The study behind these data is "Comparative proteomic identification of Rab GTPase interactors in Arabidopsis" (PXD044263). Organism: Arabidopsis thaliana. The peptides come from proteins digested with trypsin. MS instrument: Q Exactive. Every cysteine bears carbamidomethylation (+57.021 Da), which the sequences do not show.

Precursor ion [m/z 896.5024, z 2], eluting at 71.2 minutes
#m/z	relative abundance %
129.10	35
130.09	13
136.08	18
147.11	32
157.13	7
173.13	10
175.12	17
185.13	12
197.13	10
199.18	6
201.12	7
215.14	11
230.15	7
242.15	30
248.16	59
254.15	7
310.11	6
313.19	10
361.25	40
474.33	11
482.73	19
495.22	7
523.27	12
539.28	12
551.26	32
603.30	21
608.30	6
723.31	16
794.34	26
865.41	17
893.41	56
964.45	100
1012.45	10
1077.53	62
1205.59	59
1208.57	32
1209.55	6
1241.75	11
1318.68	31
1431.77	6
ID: GGLGEHGDAVALQLILTK
ID confidence: 99%
Elemental formula: C79H134N22O25
Precursor mass error: +0.7 ppm
Matched intensity: 86%
Bonds covered: 11 of 17
Residues the ladder does not order: G1-H6, G7-D8
Marked peaks: 147.11 is y1, 248.16 is y2, 361.25 is y3, 474.33 is y4, 1241.75 is y12, 551.26 is b6, 723.31 is b8, 794.34 is b9, 893.41 is b10, 964.45 is b11, 482.73 is b11++, 1077.53 is b12, 539.28 is b12++, 1205.59 is b13, 603.30 is b13++, 1318.68 is b14, 1431.77 is b15, 129.10 is y1-H2O, 130.09 is y1-NH3, 230.15 is y2-H2O, 523.27 is a6, 865.41 is a10, 157.13 is int. AL-CO, 185.13 is int. AL, 197.13 is int. LT-H2O, 215.14 is int. LT, 242.15 is int. LQ, 310.11 is int. HGD, 313.19 is int. ALQ